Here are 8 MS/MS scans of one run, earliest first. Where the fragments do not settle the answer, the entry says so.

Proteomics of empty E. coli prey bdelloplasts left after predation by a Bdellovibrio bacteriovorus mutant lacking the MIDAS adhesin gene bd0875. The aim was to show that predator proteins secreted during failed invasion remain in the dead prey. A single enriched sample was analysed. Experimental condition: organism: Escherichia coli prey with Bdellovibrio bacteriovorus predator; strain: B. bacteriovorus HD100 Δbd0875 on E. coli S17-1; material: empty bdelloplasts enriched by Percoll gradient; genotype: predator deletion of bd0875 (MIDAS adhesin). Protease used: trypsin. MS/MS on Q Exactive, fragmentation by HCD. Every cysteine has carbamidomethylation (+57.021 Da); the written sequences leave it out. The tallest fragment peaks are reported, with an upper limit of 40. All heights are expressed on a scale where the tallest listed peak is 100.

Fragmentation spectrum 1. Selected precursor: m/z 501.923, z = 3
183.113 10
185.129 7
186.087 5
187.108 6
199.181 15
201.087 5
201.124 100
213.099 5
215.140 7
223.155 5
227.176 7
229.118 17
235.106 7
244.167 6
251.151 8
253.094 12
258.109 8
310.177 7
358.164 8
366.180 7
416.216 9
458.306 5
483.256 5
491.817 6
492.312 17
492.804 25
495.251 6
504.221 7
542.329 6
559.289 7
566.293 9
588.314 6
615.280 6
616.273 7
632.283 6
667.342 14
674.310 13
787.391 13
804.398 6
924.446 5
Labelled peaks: 310.177 -> y2 +YK, 495.251 -> y4 +GQ, 566.293 -> y5 +A, 667.342 -> y6 +T, 804.398 -> y7 +H, 229.118 -> b2 +DI, 201.124 -> a2
Peptide matches:
1. DIDIELHTAGQYK isolated at M+1 (confidence 99%)
Monoisotopic mass: 1501.7413 Da; Bond coverage: 6 of 12; Measured neutral mass: 1502.747 Da (M+1 peak); Stretches of unproven order: D1-I2, D3-L6, G10-Q11, Y12-K13

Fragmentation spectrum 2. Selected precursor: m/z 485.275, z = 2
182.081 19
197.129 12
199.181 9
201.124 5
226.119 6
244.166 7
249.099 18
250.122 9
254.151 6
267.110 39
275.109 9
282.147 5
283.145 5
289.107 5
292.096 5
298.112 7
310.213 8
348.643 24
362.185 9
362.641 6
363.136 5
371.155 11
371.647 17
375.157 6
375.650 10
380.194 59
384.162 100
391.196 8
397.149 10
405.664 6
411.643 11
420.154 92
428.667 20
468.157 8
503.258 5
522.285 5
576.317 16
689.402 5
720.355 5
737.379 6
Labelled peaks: 182.081 -> y1 +Y, 267.110 -> b2 +EH, 380.194 -> b3 +I, 576.317 -> b5 +PV, 689.402 -> b6 +L, 249.099 -> b2-H2O, 362.185 -> b3-H2O, 310.213 -> internal-IPV
Peptide matches:
1. EHIPVLVY (confidence 98%)
Monoisotopic mass: 968.5331 Da; Bond coverage: 5 of 7; Measured neutral mass: 968.535 Da; Cleavage: one end was not made by the enzyme; Stretches of unproven order: E1-H2, P4-V5

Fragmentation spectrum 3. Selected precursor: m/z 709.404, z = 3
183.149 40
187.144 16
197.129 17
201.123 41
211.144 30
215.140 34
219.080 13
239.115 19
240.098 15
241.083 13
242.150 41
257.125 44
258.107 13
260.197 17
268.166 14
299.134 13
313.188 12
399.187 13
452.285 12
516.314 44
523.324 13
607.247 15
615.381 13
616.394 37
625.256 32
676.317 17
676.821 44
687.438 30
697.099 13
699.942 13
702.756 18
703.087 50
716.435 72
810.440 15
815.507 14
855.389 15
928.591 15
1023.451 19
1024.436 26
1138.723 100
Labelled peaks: 616.394 -> y5, 687.438 -> y6 +A, 815.507 -> y7 +Q, 928.591 -> y8 +L, 1138.723 -> y10 +PL, 299.134 -> b3-H2O, 313.188 -> internal-LQA, 452.285 -> internal-QPLL, 523.324 -> internal-PLLQA
Peptide matches:
1. STQEATLQQPLLQAIDLKK isolated at M+1 (confidence 85%)
Monoisotopic mass: 2124.1790 Da; Bond coverage: 5 of 18; Measured neutral mass: 2125.190 Da (M+1 peak); Stretches of unproven order: S1-Q9, P10-L11, I15-K19

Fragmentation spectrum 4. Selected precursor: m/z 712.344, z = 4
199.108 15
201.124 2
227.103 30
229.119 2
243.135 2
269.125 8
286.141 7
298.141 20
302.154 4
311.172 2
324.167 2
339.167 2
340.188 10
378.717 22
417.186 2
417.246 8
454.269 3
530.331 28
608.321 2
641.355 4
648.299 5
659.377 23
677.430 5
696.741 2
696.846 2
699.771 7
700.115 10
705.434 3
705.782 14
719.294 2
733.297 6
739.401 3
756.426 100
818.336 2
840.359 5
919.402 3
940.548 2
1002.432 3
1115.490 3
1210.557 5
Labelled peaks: 417.246 -> y3 +LER, 530.331 -> y4 +L, 659.377 -> y5 +E, 756.426 -> y6 +P, 378.717 -> y6²⁺, 940.548 -> y8 +AI, 269.125 -> b3 +GPN, 733.297 -> b13²⁺, 840.359 -> b15²⁺ +LT, 739.401 -> y6-NH3, 199.108 -> internal-TP, 201.124 -> internal-ID-CO, 227.103 -> internal-PE, 229.119 -> internal-ID, 243.135 -> internal-EL, 298.141 -> internal-PEA, 340.188 -> internal-IPE
Peptide matches:
1. GPNMM(ox)IDEDTHAHLTPEAIPELLER isolated at M+1 (confidence 50%)
2. GPNM(ox)MIDEDTHAHLTPEAIPELLER isolated at M+1 (confidence 40%)
Same sequence; the site is what is uncertain.
Measured neutral mass: 2845.347 Da (M+1 peak)

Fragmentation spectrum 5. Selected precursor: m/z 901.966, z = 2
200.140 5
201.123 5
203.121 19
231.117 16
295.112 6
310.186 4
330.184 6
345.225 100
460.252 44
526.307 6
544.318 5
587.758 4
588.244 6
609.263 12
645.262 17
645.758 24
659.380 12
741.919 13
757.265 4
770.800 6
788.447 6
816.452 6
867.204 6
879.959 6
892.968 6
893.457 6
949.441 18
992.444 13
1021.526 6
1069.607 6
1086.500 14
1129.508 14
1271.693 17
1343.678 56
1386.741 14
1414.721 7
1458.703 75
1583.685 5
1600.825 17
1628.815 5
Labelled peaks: 345.225 -> y3 +GLR, 460.252 -> y4 +D, 231.117 -> b2 +MV, 330.184 -> b3 +V, 544.318 -> b5 +TL, 1343.678 -> b12, 1458.703 -> b13 +D, 1628.815 -> b15 +GL, 992.444 -> y9-NH3, 1129.508 -> y10-NH3, 526.307 -> b5-H2O, 203.121 -> a2, 1600.825 -> a15, 892.968 -> prec-H2O²⁺, 893.457 -> prec-NH3²⁺, 201.123 -> internal-VT
Peptide matches:
1. MVVTLIHPIAMDDGLR and a sodium ion in place of a proton (+21.982 Da), position not fixed by the fragments (confidence 40%)
Measured neutral mass: 1801.917 Da

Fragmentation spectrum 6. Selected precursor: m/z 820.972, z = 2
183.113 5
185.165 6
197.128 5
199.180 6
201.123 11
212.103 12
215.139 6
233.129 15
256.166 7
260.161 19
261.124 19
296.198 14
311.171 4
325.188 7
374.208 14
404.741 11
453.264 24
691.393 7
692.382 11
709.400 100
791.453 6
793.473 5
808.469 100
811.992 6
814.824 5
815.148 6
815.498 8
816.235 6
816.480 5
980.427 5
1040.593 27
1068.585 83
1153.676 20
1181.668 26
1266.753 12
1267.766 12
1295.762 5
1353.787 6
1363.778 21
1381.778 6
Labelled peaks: 260.161 -> y2 +IQ, 709.400 -> b6, 808.469 -> b7 +V, 404.741 -> b7²⁺, 453.264 -> b8²⁺ +P, 1068.585 -> b9 +Y, 1181.668 -> b10 +L, 1381.778 -> b12 +LS, 691.393 -> b12²⁺, 1363.778 -> b12-H2O, 1040.593 -> a9, 1153.676 -> a10, 1353.787 -> a12, 183.113 -> internal-LS-H2O, 197.128 -> internal-VP, 201.123 -> internal-LS, 233.129 -> internal-PY-CO, 261.124 -> internal-PY, 325.188 -> internal-PQV, 374.208 -> internal-PYL
Peptide matches:
1. RPQVLDVPYLLSIQ (confidence 90%)
Monoisotopic mass: 1639.9297 Da; Bond coverage: 6 of 13; Measured neutral mass: 1639.929 Da; Cleavage: one end was not made by the enzyme; Stretches of unproven order: R1-D6, L11-S12, I13-Q14

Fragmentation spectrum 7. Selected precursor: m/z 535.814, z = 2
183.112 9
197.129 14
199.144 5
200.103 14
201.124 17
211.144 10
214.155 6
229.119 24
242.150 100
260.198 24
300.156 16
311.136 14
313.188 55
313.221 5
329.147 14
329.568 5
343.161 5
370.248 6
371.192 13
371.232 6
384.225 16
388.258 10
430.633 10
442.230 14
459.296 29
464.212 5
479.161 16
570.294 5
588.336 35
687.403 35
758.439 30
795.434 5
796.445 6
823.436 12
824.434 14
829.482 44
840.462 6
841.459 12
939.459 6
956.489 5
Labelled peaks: 260.198 -> y2 +LK, 388.258 -> y3 +Q, 459.296 -> y4 +A, 588.336 -> y5 +E, 687.403 -> y6 +V, 758.439 -> y7 +A, 829.482 -> y8 +A, 242.150 -> b2 +(carb)-VV, 313.188 -> b3 +A, 384.225 -> b4 +A, 370.248 -> y3-H2O, 371.232 -> y3-NH3, 214.155 -> a2, 200.103 -> internal-AQ, 201.124 -> internal-VE-CO, 229.119 -> internal-VE, 300.156 -> internal-AVE, 311.136 -> internal-EAQ-H2O, 329.147 -> internal-EAQ, 371.192 -> internal-AAVE, 442.230 -> internal-EAQL
Peptide matches:
1. (carb)-VVAAVEAQLK (confidence 90%)
Monoisotopic mass: 1069.6132 Da; Bond coverage: 7 of 9; Measured neutral mass: 1069.613 Da; Stretches of unproven order: V1-V2, L9-K10

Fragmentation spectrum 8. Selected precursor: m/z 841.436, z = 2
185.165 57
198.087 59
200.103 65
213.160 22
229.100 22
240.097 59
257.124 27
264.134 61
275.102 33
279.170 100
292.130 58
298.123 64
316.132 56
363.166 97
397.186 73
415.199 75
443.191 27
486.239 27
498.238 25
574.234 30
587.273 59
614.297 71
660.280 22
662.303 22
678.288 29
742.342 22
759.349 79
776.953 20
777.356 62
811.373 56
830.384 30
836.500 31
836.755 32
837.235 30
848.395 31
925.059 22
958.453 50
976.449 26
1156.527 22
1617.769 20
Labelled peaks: 279.170 -> y2 +LF, 292.130 -> b2 +QY, 363.166 -> b3 +A, 678.288 -> b6 +PMS, 777.356 -> b7 +V, 848.395 -> b8 +A, 976.449 -> b9 +Q, 275.102 -> b2-NH3, 443.191 -> b4-NH3, 574.234 -> b5-NH3, 660.280 -> b6-H2O, 759.349 -> b7-H2O, 830.384 -> b8-H2O, 958.453 -> b9-H2O, 264.134 -> a2, 185.165 -> internal-LV-CO, 200.103 -> internal-AQ, 213.160 -> internal-LV, 229.100 -> internal-PM, 257.124 -> internal-QQ, 298.123 -> internal-PMS-H2O, 316.132 -> internal-PMS, 415.199 -> internal-PMSV, 486.239 -> internal-PMSVA, 614.297 -> internal-PMSVAQ
Peptide matches:
1. QYAPMSVAQQSLVLF (confidence 99%)
Monoisotopic mass: 1680.8545 Da; Bond coverage: 7 of 14; Measured neutral mass: 1680.857 Da; Cleavage: one end was not made by the enzyme; Stretches of unproven order: Q1-Y2, P4-S6, Q10-V13, L14-F15